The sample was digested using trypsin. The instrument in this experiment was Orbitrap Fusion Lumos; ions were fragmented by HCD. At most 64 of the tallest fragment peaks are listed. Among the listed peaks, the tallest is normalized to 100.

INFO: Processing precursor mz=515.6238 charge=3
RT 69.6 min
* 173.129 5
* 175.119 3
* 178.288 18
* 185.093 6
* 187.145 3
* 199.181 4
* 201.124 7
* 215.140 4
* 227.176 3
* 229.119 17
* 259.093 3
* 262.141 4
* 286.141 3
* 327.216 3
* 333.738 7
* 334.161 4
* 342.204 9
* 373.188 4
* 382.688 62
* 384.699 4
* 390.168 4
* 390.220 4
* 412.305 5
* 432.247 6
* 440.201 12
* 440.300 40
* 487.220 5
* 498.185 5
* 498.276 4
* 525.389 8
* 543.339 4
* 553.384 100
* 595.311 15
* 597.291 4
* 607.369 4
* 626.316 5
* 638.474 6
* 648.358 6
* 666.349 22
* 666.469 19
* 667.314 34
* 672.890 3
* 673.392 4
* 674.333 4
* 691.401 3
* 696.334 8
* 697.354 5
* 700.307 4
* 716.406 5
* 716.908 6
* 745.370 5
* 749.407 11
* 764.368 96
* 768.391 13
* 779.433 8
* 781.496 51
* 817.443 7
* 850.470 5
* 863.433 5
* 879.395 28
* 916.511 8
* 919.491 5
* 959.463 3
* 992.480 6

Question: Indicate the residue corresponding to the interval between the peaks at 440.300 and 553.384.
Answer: Between the peaks lies a gap of 113.084, matching leucine or isoleucine (L/I), for which the residue mass is 113.084.

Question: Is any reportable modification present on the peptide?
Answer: None to report.

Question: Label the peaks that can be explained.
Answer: 553.384 -> b5, 764.368 -> y6, 382.688 -> y6^2+, 781.496 -> b7, 440.300 -> b4, 667.314 -> y5, 879.395 -> y7, 666.469 -> b6, 229.119 -> internal ID, 440.201 -> y7^2+, 342.204 -> internal LID, 525.389 -> a5, 201.124 -> internal ID-28, 333.738 -> b6^2+, 638.474 -> a6, 992.480 -> y8, 412.305 -> a4, 487.220 -> internal PPYE, 390.168 -> y3-17, 334.161 -> y5^2+, 199.181 -> internal LI-28, 227.176 -> internal LI, 327.216 -> b3

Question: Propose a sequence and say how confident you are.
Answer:
1. RGLILIDPPYEMK (99%)

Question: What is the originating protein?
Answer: Ribosomal RNA large subunit methyltransferase J (rlmJ, P37634), residues 158 to 170.